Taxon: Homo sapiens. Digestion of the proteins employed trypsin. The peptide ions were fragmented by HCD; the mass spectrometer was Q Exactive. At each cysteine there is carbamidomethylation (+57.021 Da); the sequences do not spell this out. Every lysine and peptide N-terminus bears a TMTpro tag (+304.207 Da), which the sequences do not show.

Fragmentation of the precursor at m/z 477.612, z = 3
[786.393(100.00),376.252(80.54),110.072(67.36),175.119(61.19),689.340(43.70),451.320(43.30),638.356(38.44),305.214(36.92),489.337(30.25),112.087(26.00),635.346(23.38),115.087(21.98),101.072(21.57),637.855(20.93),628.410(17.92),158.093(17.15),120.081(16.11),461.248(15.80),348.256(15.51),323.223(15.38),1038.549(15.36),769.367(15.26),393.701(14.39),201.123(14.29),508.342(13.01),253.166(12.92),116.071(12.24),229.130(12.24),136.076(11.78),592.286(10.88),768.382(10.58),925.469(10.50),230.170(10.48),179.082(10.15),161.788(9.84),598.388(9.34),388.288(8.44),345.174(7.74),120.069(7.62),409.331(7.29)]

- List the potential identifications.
  ALRPPMSQAR
ID confidence: 99%
Other contenders: none

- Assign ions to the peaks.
  imm. Q = 101.072, imm. R-NH3 = 112.087, y(1)-NH3 = 158.093, y(1) = 175.119, y(2)-NH3 = 229.130, whole tag = 305.214, b(3)++ = 323.223, y(6)++ = 345.174, a(1) = 348.256, b(1) = 376.252, y(7)++ = 393.701, y(4) = 461.248, b(2) = 489.337, y(5) = 592.286, b(3)-NH3 = 628.410, y(6) = 689.340, y(7)-H2O = 768.382, y(7)-NH3 = 769.367, y(7) = 786.393, y(8)-NH3 = 925.469, y(9)-NH3 = 1038.549